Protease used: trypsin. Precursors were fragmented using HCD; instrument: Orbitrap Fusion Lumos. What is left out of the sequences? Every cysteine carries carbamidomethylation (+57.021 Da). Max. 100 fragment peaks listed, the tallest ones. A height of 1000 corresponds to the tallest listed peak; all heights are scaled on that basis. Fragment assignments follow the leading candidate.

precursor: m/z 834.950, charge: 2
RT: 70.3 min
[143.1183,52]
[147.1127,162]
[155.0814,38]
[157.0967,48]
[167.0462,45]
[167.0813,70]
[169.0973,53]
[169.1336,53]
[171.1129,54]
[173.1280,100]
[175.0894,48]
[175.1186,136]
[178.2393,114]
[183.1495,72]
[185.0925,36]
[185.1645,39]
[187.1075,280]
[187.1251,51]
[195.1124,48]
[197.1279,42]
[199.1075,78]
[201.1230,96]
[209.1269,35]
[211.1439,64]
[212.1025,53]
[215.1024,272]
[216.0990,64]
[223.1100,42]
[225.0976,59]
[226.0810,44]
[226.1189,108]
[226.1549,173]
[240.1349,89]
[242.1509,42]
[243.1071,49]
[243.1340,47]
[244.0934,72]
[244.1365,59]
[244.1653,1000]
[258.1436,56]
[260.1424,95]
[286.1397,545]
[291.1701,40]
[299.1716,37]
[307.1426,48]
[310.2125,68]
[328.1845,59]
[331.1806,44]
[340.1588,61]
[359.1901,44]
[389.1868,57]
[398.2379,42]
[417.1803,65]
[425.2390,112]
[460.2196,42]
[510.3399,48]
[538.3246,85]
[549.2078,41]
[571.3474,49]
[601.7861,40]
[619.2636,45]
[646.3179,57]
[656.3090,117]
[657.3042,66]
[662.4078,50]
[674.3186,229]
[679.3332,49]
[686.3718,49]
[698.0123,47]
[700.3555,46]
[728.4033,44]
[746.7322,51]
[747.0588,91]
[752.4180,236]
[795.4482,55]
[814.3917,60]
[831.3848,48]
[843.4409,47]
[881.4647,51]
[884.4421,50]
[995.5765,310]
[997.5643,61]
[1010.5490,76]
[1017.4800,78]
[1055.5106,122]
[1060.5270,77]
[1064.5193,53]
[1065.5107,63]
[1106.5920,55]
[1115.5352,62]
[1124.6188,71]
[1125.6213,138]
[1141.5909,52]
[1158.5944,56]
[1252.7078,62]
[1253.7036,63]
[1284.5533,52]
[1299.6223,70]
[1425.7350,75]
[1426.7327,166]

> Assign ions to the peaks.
{"y(1)+": 147.1127, "a(2)+": 187.1075, "b(2)+": 215.1024, "y(2)-H2O+": 226.1549, "y(2)+": 244.1653, "a(3)+": 258.1436, "b(3)+": 286.1397, "int PLV": 310.2125, "int LVD": 328.1845, "int AMK": 331.1806, "y(3)+": 359.1901, "a(4)+": 389.1868, "b(4)+": 417.1803, "int PLVD": 425.2390, "int AMKE": 460.2196, "int PLVDI": 538.3246, "y(5)+": 571.3474, "a(6)+": 646.3179, "b(6)-H2O+": 656.3090, "b(6)+": 674.3186, "y(6)+": 686.3718, "y(9)+": 995.5765, "y(10)+": 1124.6188, "y(11)+": 1252.7078, "y(11)+ isotope": 1253.7036, "b(13)+": 1425.7350}

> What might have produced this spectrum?
DVAMKEPLVDIVDPK
Confidence: confident
Other contenders: none

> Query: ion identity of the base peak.
m/z 244.1653 is assigned as y(2)+, that is, the last 2 residues (PK), charge 1+.

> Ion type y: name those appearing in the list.
y1, y2, y3, y5, y6, y9, y10 and y11.

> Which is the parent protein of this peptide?
Protein arginine N-methyltransferase 8 (Prmt8, Q6PAK3), residues 252 to 266.